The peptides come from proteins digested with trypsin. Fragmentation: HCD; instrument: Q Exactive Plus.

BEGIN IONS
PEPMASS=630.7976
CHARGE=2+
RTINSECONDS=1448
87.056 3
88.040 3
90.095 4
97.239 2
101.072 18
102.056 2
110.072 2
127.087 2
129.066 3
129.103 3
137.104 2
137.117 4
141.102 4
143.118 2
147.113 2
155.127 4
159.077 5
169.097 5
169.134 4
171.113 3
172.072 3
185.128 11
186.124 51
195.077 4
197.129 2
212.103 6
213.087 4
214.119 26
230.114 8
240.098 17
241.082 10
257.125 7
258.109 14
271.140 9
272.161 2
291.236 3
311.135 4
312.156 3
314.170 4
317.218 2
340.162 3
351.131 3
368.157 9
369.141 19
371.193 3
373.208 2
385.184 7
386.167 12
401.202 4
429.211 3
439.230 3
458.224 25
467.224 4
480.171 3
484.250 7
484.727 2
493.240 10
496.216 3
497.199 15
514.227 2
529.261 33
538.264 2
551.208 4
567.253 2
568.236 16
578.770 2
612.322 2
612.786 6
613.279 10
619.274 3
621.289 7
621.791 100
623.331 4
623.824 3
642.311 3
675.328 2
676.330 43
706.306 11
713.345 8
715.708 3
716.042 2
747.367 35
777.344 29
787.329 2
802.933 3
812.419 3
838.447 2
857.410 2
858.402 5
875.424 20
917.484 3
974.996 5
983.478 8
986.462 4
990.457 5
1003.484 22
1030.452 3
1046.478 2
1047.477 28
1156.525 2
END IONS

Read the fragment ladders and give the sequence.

For the precursor at m/z 630.7976 in charge state 2+, the neutral mass is 1259.581 Da.

From a start of water plus a proton (19.018), the y ions read from the C-terminal end:
y1 185.128: +166.110 = R(+10.01)
y2 314.170: +129.042 = E
y3 401.202: +87.032 = S
y4 458.224: +57.022 = G
y5 529.261: +71.037 = A
y6 676.330: +147.069 = F
y7 747.367: +71.037 = A
y8 875.424: +128.057 = Q
y9 1003.484: +128.060 = Q
Final y -> MH+: 257.10 = perhaps A + W, or E + Q (order unknown)

b series, read from the N-terminus, beginning at a proton (1.007):
b2 258.109: +257.102 = perhaps A + W, or E + Q (order unknown)
b3 386.167: +128.058 = Q
b4 514.227: +128.060 = Q

That gives <gap 257.102>QQAFAGSER(+10); these steps do not settle the rest.

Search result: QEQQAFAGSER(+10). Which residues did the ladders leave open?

The gap of 257.102 is QE, calculated 257.101.
Peptide mass: 1259.577 Da (calculated).

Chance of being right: 0.99
Annotation: y1 at 185.128, y2 at 314.170, y3 at 401.202, y4 at 458.224, y5 at 529.261, y6 at 676.330, y7 at 747.367, y8 at 875.424, y9 at 1003.484, b2 at 258.109, b3 at 386.167, b4 at 514.227, y8-H2O at 857.410, y8-NH3 at 858.402, y8-H2O(2+) at 429.211, y9-NH3 at 986.462, y9-H2O(2+) at 493.240, b2-H2O at 240.098, b2-NH3 at 241.082, b3-H2O at 368.157, b3-NH3 at 369.141, b4-H2O at 496.216, b4-NH3 at 497.199, b5-H2O at 567.253, b5-NH3 at 568.236, a1 at 101.072, a2 at 230.114, parent-H2O(2+) at 621.791, int AG at 129.066, int QQ at 257.125, imm E at 102.056